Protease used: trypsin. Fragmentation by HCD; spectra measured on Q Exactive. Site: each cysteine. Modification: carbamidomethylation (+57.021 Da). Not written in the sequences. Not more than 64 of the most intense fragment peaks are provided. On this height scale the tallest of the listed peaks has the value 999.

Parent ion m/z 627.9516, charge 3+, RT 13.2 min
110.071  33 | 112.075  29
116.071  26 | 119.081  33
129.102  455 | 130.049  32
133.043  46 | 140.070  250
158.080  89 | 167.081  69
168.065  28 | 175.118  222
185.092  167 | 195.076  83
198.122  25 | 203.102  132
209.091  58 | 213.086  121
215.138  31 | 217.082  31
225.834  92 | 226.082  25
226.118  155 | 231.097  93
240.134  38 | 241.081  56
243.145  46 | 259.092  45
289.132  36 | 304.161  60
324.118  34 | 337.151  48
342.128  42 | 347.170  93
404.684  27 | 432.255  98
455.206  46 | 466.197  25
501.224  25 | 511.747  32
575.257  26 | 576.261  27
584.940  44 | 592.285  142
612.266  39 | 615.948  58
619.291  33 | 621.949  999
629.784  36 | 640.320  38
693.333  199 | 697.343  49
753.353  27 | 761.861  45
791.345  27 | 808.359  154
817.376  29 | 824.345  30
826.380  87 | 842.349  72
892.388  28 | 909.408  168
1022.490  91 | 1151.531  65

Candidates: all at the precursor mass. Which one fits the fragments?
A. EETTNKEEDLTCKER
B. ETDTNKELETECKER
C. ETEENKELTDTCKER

Option C, ETEENKELTDTCKER.

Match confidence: firm, 99%
Matched peaks: 133.04 imm(C(cam)), 175.12 y1, 203.10 a2, 213.09 b2-H2O, 215.14 int. LT, 217.08 int. TD, 231.10 b2, 241.08 int. EE-H2O, 243.15 int. NK, 259.09 int. EE, 289.13 int. CK, 304.16 y2, 342.13 b3-H2O, 347.17 y5++, 404.68 y6++, 432.26 y3, 455.21 y7++, 511.75 y8++, 575.26 y4-NH3, 584.94 y14+++, 592.29 y4, 621.95 precursor-H2O+++, 640.32 y10++, 693.33 y5, 697.34 y11++, 753.35 y12-NH3++, 761.86 y12++, 808.36 y6, 817.38 y13-H2O++, 826.38 y13++, 842.35 b7-H2O, 892.39 y7-NH3, 909.41 y7, 1022.49 y8, 1151.53 y9